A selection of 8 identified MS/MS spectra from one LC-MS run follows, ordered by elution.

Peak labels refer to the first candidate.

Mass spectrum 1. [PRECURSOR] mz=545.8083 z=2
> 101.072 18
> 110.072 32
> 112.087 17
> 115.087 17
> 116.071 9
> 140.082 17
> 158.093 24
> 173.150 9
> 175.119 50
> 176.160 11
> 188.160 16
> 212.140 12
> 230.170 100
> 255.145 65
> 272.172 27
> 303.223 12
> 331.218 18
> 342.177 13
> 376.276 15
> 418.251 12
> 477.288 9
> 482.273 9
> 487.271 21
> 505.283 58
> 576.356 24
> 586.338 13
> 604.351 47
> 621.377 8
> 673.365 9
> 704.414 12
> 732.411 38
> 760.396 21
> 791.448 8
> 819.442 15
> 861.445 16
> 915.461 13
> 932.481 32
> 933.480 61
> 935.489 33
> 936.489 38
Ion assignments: cleaved tag 230.170, y2-NH3 255.145, b3 505.283, y1 175.119, b4 604.351, b5 732.411, y2 272.172, y1-NH3 158.093, a4 576.356, y7 760.396, b1 331.218, immonium Q 101.072, immonium R-NH3 112.087, b6 819.442, y5 586.338, y3-NH3 342.177, a5 704.414, b2 418.251, a1 303.223, a3 477.288, y6 673.365, a6 791.448
Possible identities:
1) [+229.1629]-TSSVQSPR (confidence 0.99)
Elemental formula: C42[13C]4H80N13[15N]O16

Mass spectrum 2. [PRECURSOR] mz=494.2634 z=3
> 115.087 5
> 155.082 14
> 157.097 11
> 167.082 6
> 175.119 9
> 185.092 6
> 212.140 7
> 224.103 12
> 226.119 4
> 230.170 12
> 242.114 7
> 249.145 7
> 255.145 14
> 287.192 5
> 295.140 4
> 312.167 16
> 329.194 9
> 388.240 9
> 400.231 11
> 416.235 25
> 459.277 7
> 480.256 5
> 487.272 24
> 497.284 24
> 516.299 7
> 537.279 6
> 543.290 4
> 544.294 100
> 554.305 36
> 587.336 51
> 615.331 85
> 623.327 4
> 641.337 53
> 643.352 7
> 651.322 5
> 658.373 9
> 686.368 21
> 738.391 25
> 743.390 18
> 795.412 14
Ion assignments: b4 544.294, b5 615.331, y7 641.337, a5 587.336, y6 554.305, y8 738.391, b2 416.235, y5 497.284, b3 487.272, b6 686.368, b7 743.390, y3-NH3 312.167, y9 795.412, y2-NH3 255.145, internal GP 155.082, cleaved tag 230.170, internal GPS-H2O 224.103, y4 400.231, internal PS-CO 157.097, y3 329.194, y1 175.119, a2 388.240, a6 658.373, y5++ 249.145, a4 516.299, a3 459.277, internal GPS 242.114, internal PS-H2O 167.082, y6-NH3 537.279, internal PS 185.092, b1 287.192, y5-NH3 480.256, y7-H2O 623.327, internal AGP 226.119
Possible identities:
1) [+229.1629]-GEAGAAGPSGPAGPR (confidence 0.99)
Elemental formula: C59[13C]4H102N19[15N]O21

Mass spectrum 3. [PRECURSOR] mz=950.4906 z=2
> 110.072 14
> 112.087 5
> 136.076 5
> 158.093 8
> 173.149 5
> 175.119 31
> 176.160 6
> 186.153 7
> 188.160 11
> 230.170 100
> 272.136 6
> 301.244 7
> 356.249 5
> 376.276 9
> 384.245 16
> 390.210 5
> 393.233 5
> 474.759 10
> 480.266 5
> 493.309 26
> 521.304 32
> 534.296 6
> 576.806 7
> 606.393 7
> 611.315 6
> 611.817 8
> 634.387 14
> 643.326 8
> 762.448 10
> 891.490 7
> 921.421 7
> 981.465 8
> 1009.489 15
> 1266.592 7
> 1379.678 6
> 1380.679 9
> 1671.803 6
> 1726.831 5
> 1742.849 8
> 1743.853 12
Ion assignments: cleaved tag 230.170, b3 521.304, y1 175.119, a3 493.309, b2 384.245, y9 1009.489, immonium H 110.072, b4 634.387, b5 762.448, b7++ 474.759, y12 isotope 1380.679, y1-NH3 158.093, a4 606.393, y11 1266.592, b6 891.490, b9++ 576.806, y2-NH3 272.136, y12 1379.678, immonium R-NH3 112.087, y3 390.210, a2 356.249
Possible identities:
1) [+229.1629]-PGHLQEGFGC[+57.0215]VVTNR (confidence 0.99)
Elemental formula: C79[13C]4H131N24[15N]O24S

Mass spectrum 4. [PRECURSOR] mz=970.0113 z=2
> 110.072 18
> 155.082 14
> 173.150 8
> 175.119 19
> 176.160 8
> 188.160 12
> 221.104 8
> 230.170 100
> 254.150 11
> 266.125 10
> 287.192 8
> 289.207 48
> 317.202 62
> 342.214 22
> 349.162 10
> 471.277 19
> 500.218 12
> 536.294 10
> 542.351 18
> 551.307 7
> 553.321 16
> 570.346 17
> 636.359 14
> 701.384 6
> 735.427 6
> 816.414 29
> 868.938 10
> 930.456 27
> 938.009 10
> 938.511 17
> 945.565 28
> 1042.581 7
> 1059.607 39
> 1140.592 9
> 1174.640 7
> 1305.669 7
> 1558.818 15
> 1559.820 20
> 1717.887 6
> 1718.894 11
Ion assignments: cleaved tag 230.170, b1 317.202, a1 289.207, y9-CH4SO 1059.607, b6 816.414, y8-CH4SO 945.565, b7 930.456, y14-CH4SO isotope 1559.820, y1 175.119, b3 471.277, immonium H 110.072, a4 542.351, precursor-CH4SO++ isotope 938.511, b4 570.346, y4 553.321, y14-CH4SO 1558.818, y5-CH4SO 636.359, internal PGVMD 500.218, internal PGV 254.150, y4-NH3 536.294, precursor-CH4SO++ 938.009, b9 1140.592, y10-CH4SO 1174.640, y11-CH4SO 1305.669, b5 701.384, y6-CH4SO 735.427
Possible identities:
1) [+229.1629]-SPGVMDNPLVM[+15.9949]HQLR (confidence 0.99)
Elemental formula: C80[13C]4H140N23[15N]O24S2

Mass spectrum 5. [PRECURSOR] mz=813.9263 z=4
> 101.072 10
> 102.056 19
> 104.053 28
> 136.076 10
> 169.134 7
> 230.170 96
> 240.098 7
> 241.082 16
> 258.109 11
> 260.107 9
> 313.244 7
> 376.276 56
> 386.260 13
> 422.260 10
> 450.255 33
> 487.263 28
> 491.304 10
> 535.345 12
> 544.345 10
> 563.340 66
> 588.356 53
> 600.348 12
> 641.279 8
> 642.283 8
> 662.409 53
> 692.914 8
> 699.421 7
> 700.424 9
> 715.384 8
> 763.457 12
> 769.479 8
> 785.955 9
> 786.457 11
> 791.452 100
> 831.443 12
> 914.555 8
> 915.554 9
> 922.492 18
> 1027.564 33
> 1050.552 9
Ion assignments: b5 791.452, cleaved tag 230.170, b3 563.340, y1 376.276, y3 588.356, b4 662.409, b2 450.255, y7 1027.564, immonium M 104.053, immonium E 102.056, b6 922.492, a3 535.345, a5 763.457, y5 831.443, y9++ isotope 786.457, internal QE 258.109, immonium Q 101.072, y2 491.304, immonium Y 136.076, a2 422.260, internal WK[+229.1629] 544.345, y9++ 785.955, internal MQ 260.107, b7 1050.552, y8++ 692.914, internal QE-H2O 240.098
Possible identities:
1) [+229.1629]-GYIVEMQEEGTTDWK[+229.1629]PVNEPDK[+229.1629] (confidence 0.99)
Elemental formula: C136[13C]12H229N30[15N]3O46S

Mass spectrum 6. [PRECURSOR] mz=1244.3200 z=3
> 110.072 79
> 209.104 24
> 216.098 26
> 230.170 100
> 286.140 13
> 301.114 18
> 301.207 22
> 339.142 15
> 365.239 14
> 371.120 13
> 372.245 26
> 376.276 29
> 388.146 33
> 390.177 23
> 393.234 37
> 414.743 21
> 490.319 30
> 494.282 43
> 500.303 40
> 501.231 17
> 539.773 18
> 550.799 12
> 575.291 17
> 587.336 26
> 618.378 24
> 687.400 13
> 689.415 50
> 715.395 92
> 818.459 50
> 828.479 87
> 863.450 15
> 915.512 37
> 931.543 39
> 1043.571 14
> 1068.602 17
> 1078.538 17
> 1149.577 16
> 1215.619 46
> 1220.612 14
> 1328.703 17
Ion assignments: cleaved tag 230.170, immonium H 110.072, y5 818.459, y4 689.415, y6 931.543, y2 490.319, y1 376.276, b2 372.245, y3 618.378, b1 301.207, y7 1068.602, internal IGD 286.140
Possible identities:
1) [+229.1629]-AAIANLC[+57.0215]IGDLITAIDGEDTSSMTHLEAQNK[+229.1629] (confidence 0.90)
Elemental formula: C152[13C]8H266N40[15N]2O55S2
Probable second peptide in the scan: [+229.1629]-YTPSGQSGAAASESLFISNHAY [z=2] - y3 390.177, b2 494.282, b6 863.450, b9 1078.538, b10 1149.577, b11 1220.612

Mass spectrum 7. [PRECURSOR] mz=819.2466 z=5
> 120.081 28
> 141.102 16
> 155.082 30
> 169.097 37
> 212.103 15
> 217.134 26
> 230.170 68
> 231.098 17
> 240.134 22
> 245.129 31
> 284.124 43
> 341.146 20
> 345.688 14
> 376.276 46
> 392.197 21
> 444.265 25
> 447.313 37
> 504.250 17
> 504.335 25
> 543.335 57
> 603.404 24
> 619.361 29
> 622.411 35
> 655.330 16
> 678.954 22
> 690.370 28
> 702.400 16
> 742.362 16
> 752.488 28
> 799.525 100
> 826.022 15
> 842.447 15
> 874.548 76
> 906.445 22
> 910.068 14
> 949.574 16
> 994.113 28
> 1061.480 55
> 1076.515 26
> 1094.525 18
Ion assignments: y5 799.525, y11++ 874.548, cleaved tag 230.170, b3 543.335, y1 376.276, internal PGE 284.124, internal PA 169.097, y7++ 622.411, internal PF 245.129, internal GP 155.082, y9++ 752.488, b4 690.370, immonium F 120.081, y14++ 994.113, b8-H2O 1076.515, internal PF-CO 217.134, b2 444.265, y2 504.335, y3 603.404, y8++ 678.954, internal PAA 240.134, b6 906.445, internal PFF 392.197, internal GPGE 341.146, b8 1094.525, internal TE 231.098, internal PFFISK[+229.1629] 949.574, internal PA-CO 141.102, b6-CH4SO 842.447, internal GPG 212.103, y10++ 826.022, y12++ 910.068
Possible identities:
1) [+229.1629]-DVVM[+15.9949]TDTSITEEQAGPGEPAAPFFISK[+229.1629]PVVQK[+229.1629] (confidence 0.99)
Elemental formula: C175[13C]12H298N39[15N]3O57S

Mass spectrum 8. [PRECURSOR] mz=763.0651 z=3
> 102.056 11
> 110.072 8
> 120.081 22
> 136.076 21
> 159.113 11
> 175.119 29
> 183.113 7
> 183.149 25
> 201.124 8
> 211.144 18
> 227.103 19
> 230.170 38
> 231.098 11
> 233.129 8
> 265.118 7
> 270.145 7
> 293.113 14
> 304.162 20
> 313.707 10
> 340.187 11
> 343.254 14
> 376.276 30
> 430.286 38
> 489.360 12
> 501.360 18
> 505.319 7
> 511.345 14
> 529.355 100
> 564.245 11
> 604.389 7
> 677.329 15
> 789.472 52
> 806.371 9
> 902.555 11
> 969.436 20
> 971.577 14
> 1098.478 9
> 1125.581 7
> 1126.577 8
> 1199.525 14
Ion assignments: b3 529.355, b5 789.472, cleaved tag 230.170, b2 430.286, y1 175.119, immonium Y 136.076, y7 969.436, y2 304.162, a3 501.360, y5 677.329, b7-H2O 971.577, internal EY 293.113, b3-H2O 511.345, b1 343.254, y9 1199.525, internal TE 231.098, immonium E 102.056, b6 902.555, y4 564.245, y6 806.371, y8 1098.478, internal LS 201.124, internal LS-H2O 183.113, internal EY-CO 265.118
Possible identities:
1) [+229.1629]-LSVPYLSVTEYEIMEER (confidence 0.99)
Elemental formula: C100[13C]4H164N21[15N]O33S

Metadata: The sample comes from Mus musculus. Experimental condition: material: skeletal muscle. enzyme=trypsin. Recorded on Q Exactive HF.